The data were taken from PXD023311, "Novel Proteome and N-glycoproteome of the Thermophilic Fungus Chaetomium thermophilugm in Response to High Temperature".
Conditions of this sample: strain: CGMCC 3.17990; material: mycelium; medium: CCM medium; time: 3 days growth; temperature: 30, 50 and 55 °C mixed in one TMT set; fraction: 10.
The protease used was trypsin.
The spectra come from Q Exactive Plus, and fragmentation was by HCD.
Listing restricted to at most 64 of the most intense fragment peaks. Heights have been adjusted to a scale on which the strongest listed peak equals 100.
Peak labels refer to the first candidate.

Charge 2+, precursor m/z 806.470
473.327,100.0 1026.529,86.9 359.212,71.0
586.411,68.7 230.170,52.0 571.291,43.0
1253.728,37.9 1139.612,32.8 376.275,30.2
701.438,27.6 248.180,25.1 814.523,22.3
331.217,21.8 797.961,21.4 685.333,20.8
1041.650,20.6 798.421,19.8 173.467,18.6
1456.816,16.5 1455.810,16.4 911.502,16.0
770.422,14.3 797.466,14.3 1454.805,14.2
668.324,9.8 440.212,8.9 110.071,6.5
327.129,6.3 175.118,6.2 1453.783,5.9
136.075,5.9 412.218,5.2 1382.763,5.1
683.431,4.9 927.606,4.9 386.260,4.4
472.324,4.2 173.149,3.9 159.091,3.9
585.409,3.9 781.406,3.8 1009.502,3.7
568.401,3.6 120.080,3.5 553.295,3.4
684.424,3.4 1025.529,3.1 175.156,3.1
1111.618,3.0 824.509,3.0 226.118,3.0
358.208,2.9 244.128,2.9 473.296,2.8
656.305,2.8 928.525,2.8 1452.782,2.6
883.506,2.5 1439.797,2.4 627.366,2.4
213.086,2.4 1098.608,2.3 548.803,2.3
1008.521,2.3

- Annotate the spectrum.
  [(376.275, "y1 +K(+229.16)"), (473.327, "y2 +P"), (586.411, "y3 +L"), (701.438, "y4 +D"), (814.523, "y5 +I"), (927.606, "y6 +I"), (1041.650, "y7 +N"), (1253.728, "y9 +PD"), (627.366, "y9^2+"), (359.212, "b1 +(+229.16)-E"), (571.291, "b3 +PD"), (685.333, "b4 +N"), (798.421, "b5 +I"), (911.502, "b6 +I"), (1026.529, "b7 +D"), (1139.612, "b8 +L"), (568.401, "y3-18"), (683.431, "y4-18"), (1008.521, "b7-18"), (1009.502, "b7-17"), (331.217, "a1"), (770.422, "a5"), (883.506, "a6"), (1111.618, "a8"), (797.466, "p-18^2+"), (797.961, "p-17^2+"), (213.086, "internal PD"), (327.129, "internal PDN"), (440.212, "internal PDNI"), (553.295, "internal PDNII"), (668.324, "internal PDNIID"), (230.170, "intact tag")]

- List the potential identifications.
  1) (+229.16)-EPDNIIDLPK(+229.16), 99%

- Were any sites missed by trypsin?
  There are none.